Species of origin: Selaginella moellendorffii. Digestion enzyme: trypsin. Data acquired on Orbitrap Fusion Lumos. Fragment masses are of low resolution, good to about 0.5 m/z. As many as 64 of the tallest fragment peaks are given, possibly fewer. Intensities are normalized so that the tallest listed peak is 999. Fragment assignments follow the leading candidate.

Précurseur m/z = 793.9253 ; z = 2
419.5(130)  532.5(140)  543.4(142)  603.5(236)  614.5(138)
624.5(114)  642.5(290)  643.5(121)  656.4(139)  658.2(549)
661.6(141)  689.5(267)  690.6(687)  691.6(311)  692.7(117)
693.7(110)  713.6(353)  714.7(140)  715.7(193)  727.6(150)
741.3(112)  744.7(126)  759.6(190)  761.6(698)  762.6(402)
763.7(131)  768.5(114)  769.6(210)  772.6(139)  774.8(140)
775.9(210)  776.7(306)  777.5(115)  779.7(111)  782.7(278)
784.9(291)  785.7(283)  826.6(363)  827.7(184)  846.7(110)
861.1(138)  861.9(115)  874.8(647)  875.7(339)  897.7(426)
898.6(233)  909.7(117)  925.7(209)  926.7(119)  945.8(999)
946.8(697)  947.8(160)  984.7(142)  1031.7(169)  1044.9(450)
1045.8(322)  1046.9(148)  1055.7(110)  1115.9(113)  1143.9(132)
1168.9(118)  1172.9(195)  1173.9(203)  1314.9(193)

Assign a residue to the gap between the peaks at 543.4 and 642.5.
The gap is 99.1, which matches valine (V), residue mass 99.1.

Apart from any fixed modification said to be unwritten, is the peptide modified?
Modifications to report: none.

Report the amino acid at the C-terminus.
Lysine (K)

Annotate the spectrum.
  419.5 y5
  532.5 y6 +I
  603.5 y7 +A
  690.6 y8 +S
  761.6 y9 +A
  874.8 y10 +L
  945.8 y11 +A
  1044.9 y12 +V
  1115.9 y13 +A
  1172.9 y14 +G
  744.7 y17²⁺ +GEE
  543.4 b6
  642.5 b7 +V
  713.6 b8 +A
  826.6 b9 +L
  897.7 b10 +A
  984.7 b11 +S
  1055.7 b12 +A
  1168.9 b13 +I
  624.5 b7-H2O
  614.5 a7
  643.5 b7 M+1
  691.6 y8 M+1
  714.7 b8 M+1
  762.6 y9 M+1
  827.7 b9 M+1
  875.7 y10 M+1
  898.6 b10 M+1
  946.8 y11 M+1
  1045.8 y12 M+1

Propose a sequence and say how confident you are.
VGEEGAVALASAIAGGSK (very strong)

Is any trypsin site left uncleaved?
No missed cleavages.

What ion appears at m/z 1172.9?
You are looking at y14 at m/z 1172.9, which corresponds to the last 14 residues (GAVALASAIAGGSK), charge 1+.